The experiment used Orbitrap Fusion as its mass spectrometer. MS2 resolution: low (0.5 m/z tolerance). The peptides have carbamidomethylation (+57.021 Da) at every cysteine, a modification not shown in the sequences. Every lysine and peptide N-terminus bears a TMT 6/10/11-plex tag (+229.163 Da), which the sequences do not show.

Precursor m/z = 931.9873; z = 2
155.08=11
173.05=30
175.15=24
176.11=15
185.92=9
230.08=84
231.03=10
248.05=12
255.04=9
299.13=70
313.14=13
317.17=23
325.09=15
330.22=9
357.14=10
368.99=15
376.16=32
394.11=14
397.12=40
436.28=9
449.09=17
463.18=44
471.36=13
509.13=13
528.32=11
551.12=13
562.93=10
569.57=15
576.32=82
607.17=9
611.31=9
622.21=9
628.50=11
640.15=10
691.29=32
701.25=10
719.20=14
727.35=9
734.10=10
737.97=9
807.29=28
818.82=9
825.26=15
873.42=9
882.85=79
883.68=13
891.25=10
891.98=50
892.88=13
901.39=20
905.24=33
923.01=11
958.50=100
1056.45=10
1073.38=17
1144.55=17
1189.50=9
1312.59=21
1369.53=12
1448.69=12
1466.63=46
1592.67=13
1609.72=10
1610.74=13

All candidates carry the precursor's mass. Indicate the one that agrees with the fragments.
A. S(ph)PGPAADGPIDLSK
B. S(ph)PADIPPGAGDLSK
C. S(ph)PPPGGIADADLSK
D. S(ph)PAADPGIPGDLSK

Choose A, S(ph)PGPAADGPIDLSK. Matched b and y ions: 16 for A, 8 for B, 8 for C and 10 for D.

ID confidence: 0.99
Annotation:
y(1) 376.16
y(2) 463.18
y(3) 576.32
y(4) 691.29
y(6) 901.39
y(7) 958.50
y(8) 1073.38
y(9) 1144.55
y(11) 1312.59
y(12) 1369.53
y(13) 1466.63
b(1) 397.12
b(3) 551.12
b(5) 719.20
b(7) 905.24
y(8)-NH3 1056.45
y(8)-H2O^2+ 528.32
y(13)-H2O 1448.69
b(5)-H2O 701.25
b(7)-H3PO4 807.29
b(11)-H3PO4 1189.50
a(1) 368.99
prec-H3PO4^2+ 882.85
prec-H2O^2+ 923.01